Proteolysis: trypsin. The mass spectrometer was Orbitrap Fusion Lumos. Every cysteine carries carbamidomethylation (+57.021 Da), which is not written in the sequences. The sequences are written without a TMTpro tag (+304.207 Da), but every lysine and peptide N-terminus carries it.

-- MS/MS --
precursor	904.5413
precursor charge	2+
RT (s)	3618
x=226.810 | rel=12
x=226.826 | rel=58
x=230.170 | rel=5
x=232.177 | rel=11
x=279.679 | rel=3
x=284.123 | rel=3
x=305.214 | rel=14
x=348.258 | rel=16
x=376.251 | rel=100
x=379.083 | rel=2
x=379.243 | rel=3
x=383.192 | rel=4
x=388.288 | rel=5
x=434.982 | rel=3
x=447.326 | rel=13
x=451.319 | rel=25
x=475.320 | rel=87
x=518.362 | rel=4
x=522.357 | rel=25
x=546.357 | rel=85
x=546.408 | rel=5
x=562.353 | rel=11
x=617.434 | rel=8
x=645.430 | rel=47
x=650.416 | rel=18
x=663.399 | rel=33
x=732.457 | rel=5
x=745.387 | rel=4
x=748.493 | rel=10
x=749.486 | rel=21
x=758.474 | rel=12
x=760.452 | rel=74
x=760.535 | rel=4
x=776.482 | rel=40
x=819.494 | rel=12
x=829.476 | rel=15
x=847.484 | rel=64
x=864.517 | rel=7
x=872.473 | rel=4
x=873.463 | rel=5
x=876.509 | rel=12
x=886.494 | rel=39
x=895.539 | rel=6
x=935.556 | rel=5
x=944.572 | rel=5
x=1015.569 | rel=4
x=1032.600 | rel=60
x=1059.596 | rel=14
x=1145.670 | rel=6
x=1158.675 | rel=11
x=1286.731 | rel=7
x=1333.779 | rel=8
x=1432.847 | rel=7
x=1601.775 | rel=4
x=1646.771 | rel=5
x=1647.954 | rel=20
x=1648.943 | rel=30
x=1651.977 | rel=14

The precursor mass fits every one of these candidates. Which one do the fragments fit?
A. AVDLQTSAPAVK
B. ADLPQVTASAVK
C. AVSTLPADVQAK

Chosen: C (AVSTLPADVQAK).

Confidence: 0.99
Fragment annotation: [(284.123, "int(PAD)"), (305.214, "intact tag"), (348.258, "a(1)"), (376.251, "b(1)"), (383.192, "int(PADV)"), (447.326, "a(2)"), (451.319, "y(1)"), (475.320, "b(2)"), (522.357, "y(2)"), (562.353, "b(3)"), (650.416, "y(3)"), (663.399, "b(4)"), (732.457, "y(4)-NH3"), (748.493, "a(5)"), (749.486, "y(4)"), (758.474, "b(5)-H2O"), (776.482, "b(5)"), (847.484, "y(5)-NH3"), (864.517, "y(5)"), (895.539, "parent-H2O++"), (935.556, "y(6)"), (944.572, "b(7)"), (1015.569, "y(7)-NH3"), (1032.600, "y(7)"), (1059.596, "b(8)"), (1145.670, "y(8)"), (1158.675, "b(9)"), (1286.731, "b(10)"), (1333.779, "y(10)"), (1432.847, "y(11)")]